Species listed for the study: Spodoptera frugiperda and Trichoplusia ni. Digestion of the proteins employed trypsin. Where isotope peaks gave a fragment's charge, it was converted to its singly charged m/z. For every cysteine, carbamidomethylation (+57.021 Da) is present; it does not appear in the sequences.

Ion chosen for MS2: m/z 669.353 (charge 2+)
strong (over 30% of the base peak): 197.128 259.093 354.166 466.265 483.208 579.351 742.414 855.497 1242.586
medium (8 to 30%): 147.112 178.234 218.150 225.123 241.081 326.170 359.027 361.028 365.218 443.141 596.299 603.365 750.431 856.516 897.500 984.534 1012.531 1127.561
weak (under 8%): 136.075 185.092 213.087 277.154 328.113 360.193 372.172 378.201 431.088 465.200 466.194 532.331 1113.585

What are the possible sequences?
[-17.0265]-QIEELYLTFAK
How sure: confident

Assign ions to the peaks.
y1 = 147.112, y2 = 218.150, y3 = 365.218, y4 = 466.265, y5 = 579.351, y6 = 742.414, y7 = 855.497, y8 = 984.534, y9 = 1113.585, b2 = 225.123, b3 = 354.166, b4 = 483.208, b4-H2O = 465.200, a2 = 197.128, a3 = 326.170, internal EE-H2O = 241.081, internal EE = 259.093, internal LY = 277.154, internal YLT-H2O = 360.193, internal YLT = 378.201, imm(Y) = 136.075